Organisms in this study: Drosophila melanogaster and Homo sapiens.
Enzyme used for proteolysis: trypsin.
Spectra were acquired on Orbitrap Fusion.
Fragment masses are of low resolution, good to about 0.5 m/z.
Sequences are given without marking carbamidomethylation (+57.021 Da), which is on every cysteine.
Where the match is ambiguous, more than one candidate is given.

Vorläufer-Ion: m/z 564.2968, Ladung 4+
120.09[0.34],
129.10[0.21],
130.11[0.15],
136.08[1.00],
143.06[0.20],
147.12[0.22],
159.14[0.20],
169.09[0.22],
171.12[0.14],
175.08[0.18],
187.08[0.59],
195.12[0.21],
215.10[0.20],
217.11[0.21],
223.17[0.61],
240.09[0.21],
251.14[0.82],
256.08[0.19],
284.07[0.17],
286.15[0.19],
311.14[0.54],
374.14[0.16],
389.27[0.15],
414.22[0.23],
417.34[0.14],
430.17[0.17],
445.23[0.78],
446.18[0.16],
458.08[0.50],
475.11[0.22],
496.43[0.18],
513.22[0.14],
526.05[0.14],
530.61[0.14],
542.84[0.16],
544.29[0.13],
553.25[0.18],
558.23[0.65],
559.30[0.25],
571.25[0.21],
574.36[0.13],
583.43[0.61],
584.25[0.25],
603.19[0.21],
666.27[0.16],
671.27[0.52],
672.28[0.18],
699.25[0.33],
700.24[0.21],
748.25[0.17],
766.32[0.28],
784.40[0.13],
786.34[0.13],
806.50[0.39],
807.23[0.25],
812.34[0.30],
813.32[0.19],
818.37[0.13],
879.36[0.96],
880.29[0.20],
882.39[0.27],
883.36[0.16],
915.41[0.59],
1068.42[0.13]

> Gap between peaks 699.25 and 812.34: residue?
The gap comes to 113.09. The residue that fits is leucine or isoleucine (L/I), residue mass 113.08.

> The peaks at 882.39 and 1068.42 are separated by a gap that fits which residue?
Observed 186.03, residue mass 186.08, matched to tryptophan (W).

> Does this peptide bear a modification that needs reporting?
No, none.

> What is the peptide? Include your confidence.
LHYVGELYNPWSEIGHVIK
Probability: 0.99

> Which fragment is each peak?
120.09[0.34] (unassigned),
129.10[0.21] (y1-H2O),
130.11[0.15] (unassigned),
136.08[1.00] (imm Y),
143.06[0.20] (unassigned),
147.12[0.22] (y1),
159.14[0.20] (imm W),
169.09[0.22] (unassigned),
171.12[0.14] (unassigned),
175.08[0.18] (unassigned),
187.08[0.59] (unassigned),
195.12[0.21] (unassigned),
215.10[0.20] (unassigned),
217.11[0.21] (unassigned),
223.17[0.61] (a2),
240.09[0.21] (unassigned),
251.14[0.82] (b2),
256.08[0.19] (unassigned),
284.07[0.17] (unassigned),
286.15[0.19] (unassigned),
311.14[0.54] (unassigned),
374.14[0.16] (unassigned),
389.27[0.15] (unassigned),
414.22[0.23] (b3),
417.34[0.14] (unassigned),
430.17[0.17] (unassigned),
445.23[0.78] (unassigned),
446.18[0.16] (unassigned),
458.08[0.50] (unassigned),
475.11[0.22] (unassigned),
496.43[0.18] (unassigned),
513.22[0.14] (b4),
526.05[0.14] (unassigned),
530.61[0.14] (unassigned),
542.84[0.16] (unassigned),
544.29[0.13] (unassigned),
553.25[0.18] (y5),
558.23[0.65] (unassigned),
559.30[0.25] (unassigned),
571.25[0.21] (unassigned),
574.36[0.13] (unassigned),
583.43[0.61] (y10++),
584.25[0.25] (unassigned),
603.19[0.21] (unassigned),
666.27[0.16] (unassigned),
671.27[0.52] (a6),
672.28[0.18] (unassigned),
699.25[0.33] (b6),
700.24[0.21] (unassigned),
748.25[0.17] (unassigned),
766.32[0.28] (unassigned),
784.40[0.13] (a7),
786.34[0.13] (unassigned),
806.50[0.39] (unassigned),
807.23[0.25] (unassigned),
812.34[0.30] (b7),
813.32[0.19] (b7 isotope),
818.37[0.13] (unassigned),
879.36[0.96] (unassigned),
880.29[0.20] (unassigned),
882.39[0.27] (y8),
883.36[0.16] (y8 isotope),
915.41[0.59] (unassigned),
1068.42[0.13] (y9)

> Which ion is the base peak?
The peak at m/z 136.08 is imm Y: the immonium ion of tyrosine.

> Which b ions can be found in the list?
b2, b3, b4, b6 and b7.

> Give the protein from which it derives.
Regulator of nonsense transcripts 1 homolog (Upf1, Q9VYS3, Drosophila melanogaster), residues 341 to 359.

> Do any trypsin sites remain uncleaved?
None.